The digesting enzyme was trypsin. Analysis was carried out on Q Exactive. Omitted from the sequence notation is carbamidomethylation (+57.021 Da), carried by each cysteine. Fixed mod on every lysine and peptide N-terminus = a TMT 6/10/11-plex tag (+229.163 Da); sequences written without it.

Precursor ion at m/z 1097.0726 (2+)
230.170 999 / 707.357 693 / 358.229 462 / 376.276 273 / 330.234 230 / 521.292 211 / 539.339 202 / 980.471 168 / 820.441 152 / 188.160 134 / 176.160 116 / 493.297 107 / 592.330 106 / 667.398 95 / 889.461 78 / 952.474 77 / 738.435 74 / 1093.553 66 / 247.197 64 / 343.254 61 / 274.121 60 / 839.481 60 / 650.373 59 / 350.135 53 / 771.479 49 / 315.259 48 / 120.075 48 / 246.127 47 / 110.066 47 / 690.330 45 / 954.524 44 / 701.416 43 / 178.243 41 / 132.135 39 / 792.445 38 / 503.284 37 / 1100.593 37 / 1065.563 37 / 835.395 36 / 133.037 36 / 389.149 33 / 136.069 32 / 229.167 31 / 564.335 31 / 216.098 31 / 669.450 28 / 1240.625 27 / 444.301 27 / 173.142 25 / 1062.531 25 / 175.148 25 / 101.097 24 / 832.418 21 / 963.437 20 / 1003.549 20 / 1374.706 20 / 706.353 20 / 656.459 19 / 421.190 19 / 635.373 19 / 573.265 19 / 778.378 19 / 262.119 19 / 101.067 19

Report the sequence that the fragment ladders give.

Charge 2+ and m/z 1097.0726 put the neutral mass of the precursor at 2192.131 Da.

The y ladder begins at 19.018 (water plus a proton) and is read from the C-terminus:
y1 376.276: +357.258 = K(+229.16)
y2 539.339: +163.063 = Y
y3 667.398: +128.059 = Q
y4 738.435: +71.037 = A
y5 839.481: +101.046 = T
y7 1100.593: +261.112 = a gap that could be F + N
From the last y ion up to MH+: 1092.54 = a gap (residues unknown)

b fragments, read from the N-terminus, starting with one proton (1.007):
b1 358.229: +357.222 = Q with the terminal +229.16
b2 521.292: +163.063 = Y
b3 592.330: +71.038 = A
b4 707.357: +115.027 = D
b5 820.441: +113.084 = L/I
b6 980.471: +160.030 = C(+57.02)
b7 1093.553: +113.082 = L/I
b8 1240.625: +147.072 = F

From b 1240.625, y 839.481 and the neutral mass: 114.04 = N

The peptide assignment is QYADICLFNTAQYK, for which the calculated mass is 2192.134 Da. Caveat: nothing in these steps tells L from I.

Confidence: 99%
Assigned peaks:
| m/z | ion |
|---|---|
| 216.098 | int. NT |
| 230.170 | whole tag |
| 246.127 | int. IC-28 |
| 262.119 | int. FN |
| 274.121 | int. IC |
| 330.234 | a1 |
| 350.135 | int. YAD |
| 358.229 | b1 |
| 376.276 | y1 |
| 389.149 | int. DIC |
| 421.190 | int. CLF |
| 493.297 | a2 |
| 503.284 | b2-18 |
| 521.292 | b2 |
| 539.339 | y2 |
| 564.335 | a3 |
| 592.330 | b3 |
| 650.373 | y3-17 |
| 667.398 | y3 |
| 690.330 | b4-17 |
| 707.357 | b4 |
| 738.435 | y4 |
| 792.445 | a5 |
| 820.441 | b5 |
| 839.481 | y5 |
| 952.474 | a6 |
| 963.437 | b6-17 |
| 980.471 | b6 |
| 1065.563 | a7 |
| 1093.553 | b7 |
| 1100.593 | y7 |
| 1240.625 | b8 |